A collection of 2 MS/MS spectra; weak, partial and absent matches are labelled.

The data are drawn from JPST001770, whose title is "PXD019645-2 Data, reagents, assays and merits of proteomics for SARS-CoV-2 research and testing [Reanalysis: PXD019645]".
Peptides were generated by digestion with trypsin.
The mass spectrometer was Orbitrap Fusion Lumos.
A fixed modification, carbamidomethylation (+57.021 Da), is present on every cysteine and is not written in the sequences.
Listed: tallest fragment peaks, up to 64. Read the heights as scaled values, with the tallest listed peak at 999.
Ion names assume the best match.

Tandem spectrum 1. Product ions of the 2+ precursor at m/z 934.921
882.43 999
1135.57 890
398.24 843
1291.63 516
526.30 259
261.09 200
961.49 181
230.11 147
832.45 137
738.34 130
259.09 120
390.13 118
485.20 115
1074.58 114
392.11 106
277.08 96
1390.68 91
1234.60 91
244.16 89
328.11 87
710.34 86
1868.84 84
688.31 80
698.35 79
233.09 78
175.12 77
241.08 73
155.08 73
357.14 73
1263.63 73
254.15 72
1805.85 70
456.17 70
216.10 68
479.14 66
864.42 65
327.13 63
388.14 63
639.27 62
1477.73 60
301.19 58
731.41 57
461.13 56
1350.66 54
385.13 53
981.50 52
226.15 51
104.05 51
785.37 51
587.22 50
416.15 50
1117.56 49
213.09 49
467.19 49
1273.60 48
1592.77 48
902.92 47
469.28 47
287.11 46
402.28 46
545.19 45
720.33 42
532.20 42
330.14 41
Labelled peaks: [(104.05, "imm M"), (175.12, "y1"), (213.09, "b2-CH4SO"), (277.08, "b2"), (328.11, "b3-CH4SO"), (392.11, "b3"), (402.28, "y3"), (461.13, "b4-H2O"), (479.14, "b4"), (731.41, "y6"), (832.45, "y7"), (902.92, "prec-CH4SO(2+)"), (961.49, "y8"), (1074.58, "y9"), (1234.60, "y10"), (1273.60, "y11-H2O"), (1291.63, "y11"), (1390.68, "y12"), (1477.73, "y13"), (1592.77, "y14"), (1868.84, "prec")]
First choice: M[Oxidation]EDSVGCLETAEEVKR
Conf.: 99%
Chemical formula: C74H125N21O31S2
Stretches of unproven order: M1-E2, A11-E13, V14-K15

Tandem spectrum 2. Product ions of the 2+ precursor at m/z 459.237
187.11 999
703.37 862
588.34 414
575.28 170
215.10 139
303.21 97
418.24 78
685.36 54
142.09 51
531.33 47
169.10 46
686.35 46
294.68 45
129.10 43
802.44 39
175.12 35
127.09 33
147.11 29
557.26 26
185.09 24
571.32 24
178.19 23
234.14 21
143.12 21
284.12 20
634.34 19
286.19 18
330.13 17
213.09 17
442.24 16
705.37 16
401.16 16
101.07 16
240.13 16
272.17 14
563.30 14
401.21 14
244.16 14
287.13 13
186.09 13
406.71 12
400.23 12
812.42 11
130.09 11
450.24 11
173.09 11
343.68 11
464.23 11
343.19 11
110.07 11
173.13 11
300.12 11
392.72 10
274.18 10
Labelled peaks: [(173.09, "internal-AT"), (175.12, "y1"), (187.11, "a2"), (215.10, "b2"), (294.68, "y6(2+)"), (330.13, "b3"), (343.19, "y7-H2O(2+)"), (392.72, "y8-H2O(2+)"), (531.33, "y5"), (571.32, "y6-NH3"), (588.34, "y6"), (685.36, "y7-H2O"), (686.35, "y7-NH3"), (703.37, "y7"), (802.44, "y8")]
First choice: DVDGATLAR
Conf.: 75%